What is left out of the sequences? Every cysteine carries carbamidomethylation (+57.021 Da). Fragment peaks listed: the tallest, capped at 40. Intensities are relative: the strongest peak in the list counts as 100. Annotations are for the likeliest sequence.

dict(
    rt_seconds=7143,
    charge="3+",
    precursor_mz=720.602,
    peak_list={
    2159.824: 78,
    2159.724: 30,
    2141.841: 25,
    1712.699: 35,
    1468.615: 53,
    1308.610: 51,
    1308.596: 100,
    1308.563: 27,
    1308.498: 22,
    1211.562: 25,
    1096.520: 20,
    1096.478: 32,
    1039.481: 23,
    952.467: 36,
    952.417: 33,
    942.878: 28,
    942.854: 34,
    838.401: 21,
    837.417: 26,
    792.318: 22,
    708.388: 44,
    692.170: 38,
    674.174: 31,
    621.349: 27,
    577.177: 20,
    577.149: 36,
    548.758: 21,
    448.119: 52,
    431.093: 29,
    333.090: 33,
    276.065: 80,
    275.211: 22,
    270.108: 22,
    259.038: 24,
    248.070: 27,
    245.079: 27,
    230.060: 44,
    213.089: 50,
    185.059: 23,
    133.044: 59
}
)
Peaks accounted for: a1 at 133.044 | internal PD at 213.089 | internal DE at 245.079 | a2 at 248.070 | internal PDG at 270.108 | y2 at 275.211 | b2 at 276.065 | b3 at 333.090 | b4 at 448.119 | y10 2+ at 548.758 | b5 at 577.149 | y5 at 621.349 | b6-H2O at 674.174 | b6 at 692.170 | y6 at 708.388 | y14 2+ at 792.318 | y7 at 837.417 | y17 2+ at 942.854 | y8 at 952.417 | y9 at 1039.481 | y10 at 1096.478 | y11 at 1211.562 | y12 at 1308.563 | y13 at 1468.615 | y15 at 1712.699
Rank 1: CDGDEDCPDGSDESSCVKK (very strong)
Mods: only the fixed ones; Intensity explained: 61%; Bonds covered: 14 of 18; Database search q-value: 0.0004; Species: Xenopus laevis; Measured neutral mass: 2158.784 Da

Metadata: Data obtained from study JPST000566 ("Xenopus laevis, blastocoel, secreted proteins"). Sample species: Xenopus laevis. Digestion was done with trypsin.